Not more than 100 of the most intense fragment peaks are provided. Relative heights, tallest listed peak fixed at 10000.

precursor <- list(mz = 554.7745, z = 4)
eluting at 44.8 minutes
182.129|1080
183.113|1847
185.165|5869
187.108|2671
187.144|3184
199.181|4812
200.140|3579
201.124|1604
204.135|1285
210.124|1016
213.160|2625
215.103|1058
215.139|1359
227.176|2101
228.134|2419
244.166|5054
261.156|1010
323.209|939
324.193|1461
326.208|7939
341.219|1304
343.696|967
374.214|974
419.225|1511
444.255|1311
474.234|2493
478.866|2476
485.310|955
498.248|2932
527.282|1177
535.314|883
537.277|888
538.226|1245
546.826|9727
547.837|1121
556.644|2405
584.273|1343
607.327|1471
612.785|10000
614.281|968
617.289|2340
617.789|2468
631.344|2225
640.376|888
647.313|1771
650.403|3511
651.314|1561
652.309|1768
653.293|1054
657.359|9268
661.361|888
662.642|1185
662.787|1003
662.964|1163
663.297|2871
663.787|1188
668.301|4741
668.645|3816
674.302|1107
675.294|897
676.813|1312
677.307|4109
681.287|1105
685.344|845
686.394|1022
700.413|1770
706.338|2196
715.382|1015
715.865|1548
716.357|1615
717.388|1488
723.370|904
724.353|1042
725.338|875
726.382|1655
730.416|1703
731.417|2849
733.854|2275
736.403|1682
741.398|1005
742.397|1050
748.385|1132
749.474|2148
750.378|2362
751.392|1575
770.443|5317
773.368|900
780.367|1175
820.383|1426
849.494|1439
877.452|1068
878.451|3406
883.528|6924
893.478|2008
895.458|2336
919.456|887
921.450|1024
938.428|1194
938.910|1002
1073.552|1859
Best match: VIKDFM(ox)IQ(deam)GGDFTRGDGTGGK (0.55); or VIKDFM(ox)IQGGDFTRGDGTGGK with an M+1 precursor (0.40)
The extra dalton could be deamidation or an isotope peak.
From protein: Peptidyl-prolyl cis-trans isomerase B (PPIB, P23284)
Position in protein: 96-116
Species: Homo sapiens
Matched peaks, assuming the first: {"y13(2+)": 612.785, "a2": 185.165, "y14-H2O(2+)": 668.301, "y14(2+)": 677.307, "y19(3+)": 668.645, "y10(2+)": 498.248, "y2-NH3": 187.108, "b2": 213.160, "b6": 750.378, "y15(2+)": 733.854, "y20(3+)": 706.338, "y5": 419.225, "y12(2+)": 584.273, "y2": 204.135, "y3": 261.156, "y15-NH3(2+)": 725.338}

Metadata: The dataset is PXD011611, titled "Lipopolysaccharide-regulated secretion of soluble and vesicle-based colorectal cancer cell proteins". Organism of origin: Homo sapiens. Proteolytic enzyme: trypsin. Note that the data were acquired on Q Exactive with HCD fragmentation.